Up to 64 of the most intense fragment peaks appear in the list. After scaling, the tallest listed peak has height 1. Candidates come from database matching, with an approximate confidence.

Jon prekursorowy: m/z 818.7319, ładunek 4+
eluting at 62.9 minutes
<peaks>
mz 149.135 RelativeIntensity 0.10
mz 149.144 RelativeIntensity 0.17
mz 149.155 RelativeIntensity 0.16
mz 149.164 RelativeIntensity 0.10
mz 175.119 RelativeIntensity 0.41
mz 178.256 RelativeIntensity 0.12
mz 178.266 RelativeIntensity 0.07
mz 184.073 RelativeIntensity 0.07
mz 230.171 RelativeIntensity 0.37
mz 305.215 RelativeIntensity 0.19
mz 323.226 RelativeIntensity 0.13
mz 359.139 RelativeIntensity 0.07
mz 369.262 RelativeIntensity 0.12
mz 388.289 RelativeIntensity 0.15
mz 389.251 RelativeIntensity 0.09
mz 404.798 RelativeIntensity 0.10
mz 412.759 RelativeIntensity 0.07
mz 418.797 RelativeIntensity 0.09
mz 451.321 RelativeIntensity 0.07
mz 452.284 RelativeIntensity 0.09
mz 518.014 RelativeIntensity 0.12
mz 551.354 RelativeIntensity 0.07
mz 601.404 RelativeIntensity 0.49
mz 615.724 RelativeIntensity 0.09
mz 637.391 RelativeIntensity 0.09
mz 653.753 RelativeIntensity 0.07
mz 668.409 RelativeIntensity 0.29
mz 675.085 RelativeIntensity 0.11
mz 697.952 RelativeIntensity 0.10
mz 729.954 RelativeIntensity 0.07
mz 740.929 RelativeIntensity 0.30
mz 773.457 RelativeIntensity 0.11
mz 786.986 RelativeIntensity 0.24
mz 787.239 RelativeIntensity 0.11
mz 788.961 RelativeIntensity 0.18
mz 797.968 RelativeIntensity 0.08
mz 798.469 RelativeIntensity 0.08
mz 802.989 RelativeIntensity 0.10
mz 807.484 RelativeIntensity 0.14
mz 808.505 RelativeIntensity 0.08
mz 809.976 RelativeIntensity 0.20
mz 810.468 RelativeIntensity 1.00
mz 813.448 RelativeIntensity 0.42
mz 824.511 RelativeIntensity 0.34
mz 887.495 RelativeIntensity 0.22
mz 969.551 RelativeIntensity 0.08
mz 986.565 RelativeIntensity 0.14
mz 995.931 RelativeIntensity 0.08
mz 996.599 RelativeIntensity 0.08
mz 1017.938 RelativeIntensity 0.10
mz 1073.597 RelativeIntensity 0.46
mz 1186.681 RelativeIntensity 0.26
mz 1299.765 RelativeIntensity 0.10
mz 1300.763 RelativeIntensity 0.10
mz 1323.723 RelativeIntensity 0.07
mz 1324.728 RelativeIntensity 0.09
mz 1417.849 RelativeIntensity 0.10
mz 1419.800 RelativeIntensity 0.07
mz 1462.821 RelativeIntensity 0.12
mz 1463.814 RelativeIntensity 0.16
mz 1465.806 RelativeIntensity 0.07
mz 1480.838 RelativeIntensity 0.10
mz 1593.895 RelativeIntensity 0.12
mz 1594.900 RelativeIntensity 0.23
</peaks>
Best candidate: (tmtpro)-K(tmtpro)VAGM(ox)AK(tmtpro)PNM(ox)IISVNGDLVTIR
Match confidence: 99%
Other candidates: none found
Theoretical neutral mass: 3270.8978 Da | Precursor error: +0.2 ppm | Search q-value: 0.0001 | Protein: Fatty acid-binding protein, adipocyte (Fabp4, P04117) | Residues: 32-53 | Residues whose order the peaks leave open: A3-M10, G16-D17, L18-V19, T20-I21
Ion assignments:
<peaks>
mz 149.135 RelativeIntensity 0.10 id unknown
mz 149.144 RelativeIntensity 0.17 id unknown
mz 149.155 RelativeIntensity 0.16 id unknown
mz 149.164 RelativeIntensity 0.10 id unknown
mz 175.119 RelativeIntensity 0.41 id y1+
mz 178.256 RelativeIntensity 0.12 id unknown
mz 178.266 RelativeIntensity 0.07 id unknown
mz 184.073 RelativeIntensity 0.07 id unknown
mz 230.171 RelativeIntensity 0.37 id unknown
mz 305.215 RelativeIntensity 0.19 id whole tag
mz 323.226 RelativeIntensity 0.13 id unknown
mz 359.139 RelativeIntensity 0.07 id int PNM(ox)
mz 369.262 RelativeIntensity 0.12 id b1++
mz 388.289 RelativeIntensity 0.15 id unknown
mz 389.251 RelativeIntensity 0.09 id y3+
mz 404.798 RelativeIntensity 0.10 id unknown
mz 412.759 RelativeIntensity 0.07 id unknown
mz 418.797 RelativeIntensity 0.09 id b2++
mz 451.321 RelativeIntensity 0.07 id unknown
mz 452.284 RelativeIntensity 0.09 id unknown
mz 518.014 RelativeIntensity 0.12 id unknown
mz 551.354 RelativeIntensity 0.07 id unknown
mz 601.404 RelativeIntensity 0.49 id y5+
mz 615.724 RelativeIntensity 0.09 id unknown
mz 637.391 RelativeIntensity 0.09 id unknown
mz 653.753 RelativeIntensity 0.07 id unknown
mz 668.409 RelativeIntensity 0.29 id unknown
mz 675.085 RelativeIntensity 0.11 id unknown
mz 697.952 RelativeIntensity 0.10 id unknown
mz 729.954 RelativeIntensity 0.07 id unknown
mz 740.929 RelativeIntensity 0.30 id unknown
mz 773.457 RelativeIntensity 0.11 id y7+
mz 786.986 RelativeIntensity 0.24 id unknown
mz 787.239 RelativeIntensity 0.11 id unknown
mz 788.961 RelativeIntensity 0.18 id unknown
mz 797.968 RelativeIntensity 0.08 id unknown
mz 798.469 RelativeIntensity 0.08 id unknown
mz 802.989 RelativeIntensity 0.10 id unknown
mz 807.484 RelativeIntensity 0.14 id unknown
mz 808.505 RelativeIntensity 0.08 id unknown
mz 809.976 RelativeIntensity 0.20 id unknown
mz 810.468 RelativeIntensity 1.00 id unknown
mz 813.448 RelativeIntensity 0.42 id unknown
mz 824.511 RelativeIntensity 0.34 id unknown
mz 887.495 RelativeIntensity 0.22 id y8+
mz 969.551 RelativeIntensity 0.08 id unknown
mz 986.565 RelativeIntensity 0.14 id y9+
mz 995.931 RelativeIntensity 0.08 id unknown
mz 996.599 RelativeIntensity 0.08 id unknown
mz 1017.938 RelativeIntensity 0.10 id unknown
mz 1073.597 RelativeIntensity 0.46 id y10+
mz 1186.681 RelativeIntensity 0.26 id y11+
mz 1299.765 RelativeIntensity 0.10 id y12+
mz 1300.763 RelativeIntensity 0.10 id y12+ 13C
mz 1323.723 RelativeIntensity 0.07 id unknown
mz 1324.728 RelativeIntensity 0.09 id unknown
mz 1417.849 RelativeIntensity 0.10 id unknown
mz 1419.800 RelativeIntensity 0.07 id unknown
mz 1462.821 RelativeIntensity 0.12 id unknown
mz 1463.814 RelativeIntensity 0.16 id unknown
mz 1465.806 RelativeIntensity 0.07 id unknown
mz 1480.838 RelativeIntensity 0.10 id unknown
mz 1593.895 RelativeIntensity 0.12 id y15-CH4SO+
mz 1594.900 RelativeIntensity 0.23 id y15-CH4SO+ 13C
</peaks>

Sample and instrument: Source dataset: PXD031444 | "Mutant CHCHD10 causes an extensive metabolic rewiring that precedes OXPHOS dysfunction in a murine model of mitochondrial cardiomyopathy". The specimen is from Mus musculus. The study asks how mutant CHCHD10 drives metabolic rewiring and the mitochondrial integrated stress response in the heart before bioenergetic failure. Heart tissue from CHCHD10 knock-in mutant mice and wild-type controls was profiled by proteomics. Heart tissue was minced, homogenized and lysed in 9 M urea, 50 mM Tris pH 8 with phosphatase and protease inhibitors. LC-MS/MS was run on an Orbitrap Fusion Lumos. Conditions of this sample: material: heart. Proteolysis: trypsin. MS instrument: Orbitrap Fusion Lumos | fragmentation: HCD.